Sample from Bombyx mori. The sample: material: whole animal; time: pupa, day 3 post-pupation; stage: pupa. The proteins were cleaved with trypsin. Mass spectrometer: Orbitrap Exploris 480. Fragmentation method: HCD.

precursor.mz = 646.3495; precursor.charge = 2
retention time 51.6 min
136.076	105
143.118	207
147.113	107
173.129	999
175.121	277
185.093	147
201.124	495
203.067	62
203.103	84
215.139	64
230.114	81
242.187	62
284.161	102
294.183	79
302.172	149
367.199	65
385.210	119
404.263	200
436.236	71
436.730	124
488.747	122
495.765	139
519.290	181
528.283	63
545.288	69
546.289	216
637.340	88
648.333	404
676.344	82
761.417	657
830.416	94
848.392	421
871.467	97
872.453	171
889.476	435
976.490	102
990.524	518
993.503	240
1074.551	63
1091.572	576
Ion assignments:
m/z 175.121: y1
m/z 404.263: y3
m/z 519.290: y4
m/z 648.333: y5
m/z 761.417: y6
m/z 889.476: y7
m/z 990.524: y8
m/z 495.765: y8(2+)
m/z 1091.572: y9
m/z 546.289: y9(2+)
m/z 201.124: b2
m/z 302.172: b3
m/z 871.467: y7-18
m/z 872.453: y7-17
m/z 436.236: y7-18(2+)
m/z 436.730: y7-17(2+)
m/z 1074.551: y9-17
m/z 284.161: b3-18
m/z 385.210: b4-18
m/z 173.129: a2
m/z 637.340: precursor-18(2+)
m/z 185.093: int. TT-18
m/z 203.103: int. TT
m/z 215.139: int. LT
m/z 230.114: int. TQ
Leading candidate: SLTTQLEDTKR
Estimated probability: 99%
Runners-up: none close
Molecular formula: C53H94N16O21
Calculated mass: 1290.6779 Da
Precursor mass error: +5.0 ppm
Matched intensity: 77%
Order not fixed by the main ion series: S1-L2, T9-K10